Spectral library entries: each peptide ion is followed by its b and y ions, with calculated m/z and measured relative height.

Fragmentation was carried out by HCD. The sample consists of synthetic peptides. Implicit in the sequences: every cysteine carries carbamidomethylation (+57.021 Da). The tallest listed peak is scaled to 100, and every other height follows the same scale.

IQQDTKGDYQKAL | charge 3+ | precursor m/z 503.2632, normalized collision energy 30
132.102 22 y1
203.139 27 y2
230.150 15 y4 2+
242.150 85 b2
311.682 4 y5 2+
331.234 41 y3
370.208 4 b3
459.293 11 y4
461.753 7 y8 2+
485.235 7 b4
512.277 44 y9 2+
569.791 30 y10 2+
622.356 15 y5
633.820 100 y11 2+
653.325 4 b11 2+
688.844 44 b12 2+
697.849 46 y12 2+
794.404 28 y7
922.499 5 y8
1023.547 5 y9
1138.574 7 y10

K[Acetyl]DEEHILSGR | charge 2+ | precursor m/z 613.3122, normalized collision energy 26
175.119 6 y1
232.140 9 y2
286.140 40 b2
319.172 62 y3
415.182 52 b3
432.257 100 y4
470.746 35 y8 2+
528.259 27 y9 2+
544.225 16 b4
545.341 49 y5
681.284 42 b5
682.399 66 y6
794.368 54 b6
811.442 35 y7
907.452 45 b7
940.485 39 y8
994.484 8 b8
1055.512 26 y9

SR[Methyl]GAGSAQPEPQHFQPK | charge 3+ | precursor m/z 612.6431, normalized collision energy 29
147.113 1 y1
244.166 16 y2
265.638 1 b6 2+
301.156 13 b7 2+
365.186 15 b8 2+
372.224 2 y3
413.712 8 b9 2+
441.235 50 y7 2+
443.236 1 b5
478.233 2 b10 2+
519.293 9 y4
530.268 15 b6
554.283 37 y9 2+
601.305 52 b7
656.352 12 y5
659.318 7 b13 2+
729.364 100 b8
732.853 7 b14 2+
796.882 28 b15 2+
881.463 95 y7
955.459 21 b10
1010.505 5 y8
1107.558 64 y9
1180.571 2 b12

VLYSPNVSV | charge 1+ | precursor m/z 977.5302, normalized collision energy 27
213.160 4 b2
376.223 4 b3
418.230 2 y4
463.255 8 b4
515.282 100 y5
560.308 2 b5
602.314 26 y6
674.351 13 b6
765.378 8 y7
773.419 37 b7
860.451 9 b8
878.462 1 y8